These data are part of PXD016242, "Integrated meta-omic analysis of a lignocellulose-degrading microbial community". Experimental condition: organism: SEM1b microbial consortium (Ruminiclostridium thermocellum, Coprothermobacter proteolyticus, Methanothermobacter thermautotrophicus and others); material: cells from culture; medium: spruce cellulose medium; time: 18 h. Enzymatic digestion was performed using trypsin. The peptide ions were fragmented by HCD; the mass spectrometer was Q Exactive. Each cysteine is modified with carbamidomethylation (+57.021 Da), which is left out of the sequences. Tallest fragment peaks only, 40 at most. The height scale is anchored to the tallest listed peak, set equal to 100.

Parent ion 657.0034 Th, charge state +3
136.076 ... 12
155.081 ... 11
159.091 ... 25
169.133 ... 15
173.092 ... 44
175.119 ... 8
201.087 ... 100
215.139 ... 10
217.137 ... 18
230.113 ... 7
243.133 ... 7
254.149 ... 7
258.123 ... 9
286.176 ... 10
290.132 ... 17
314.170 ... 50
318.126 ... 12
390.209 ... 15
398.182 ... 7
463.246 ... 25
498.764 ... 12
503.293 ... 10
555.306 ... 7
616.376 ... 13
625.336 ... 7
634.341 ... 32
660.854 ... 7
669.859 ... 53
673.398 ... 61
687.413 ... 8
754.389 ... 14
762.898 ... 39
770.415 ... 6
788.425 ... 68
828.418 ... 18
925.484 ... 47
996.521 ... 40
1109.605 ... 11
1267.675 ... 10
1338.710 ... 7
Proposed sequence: AEIMWAGTIAHN(deam)GLLGTGR
Conf.: 0.99
Modifications: deamidation on N12; Molecular formula: C86H137N25O26S; Monoisotopic mass: 1967.9887 Da; Precursor mass error: -0.2 ppm; Intensity explained: 91%; Bonds covered: 14 of 18; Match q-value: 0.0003; Taxon: Acetivibrio thermocellus
Ion assignments: 201.087 = b(2), 788.425 = y(8), 673.398 = y(7), 669.859 = y(14)^2, 314.170 = b(3), 925.484 = y(9), 173.092 = a(2), 996.521 = y(10), 762.898 = y(15)^2, 634.341 = y(13)^2, 159.091 = imm(W), 463.246 = y(9)^2, 828.418 = y(16)^2, 290.132 = int. MW-CO, 390.209 = y(4), 754.389 = y(15)-NH3^2, 616.376 = y(6), 498.764 = y(10)^2, 318.126 = int. MW, 1109.605 = y(11), 1267.675 = y(13), 215.139 = int. TI, 286.176 = a(3), 503.293 = y(5), 258.123 = int. WA, 175.119 = y(1), 555.306 = y(11)^2, 1338.710 = y(14), 625.336 = y(13)-H2O^2, 243.133 = int. EI, 660.854 = y(14)-H2O^2, 230.113 = int. AGT, 770.415 = y(8)-H2O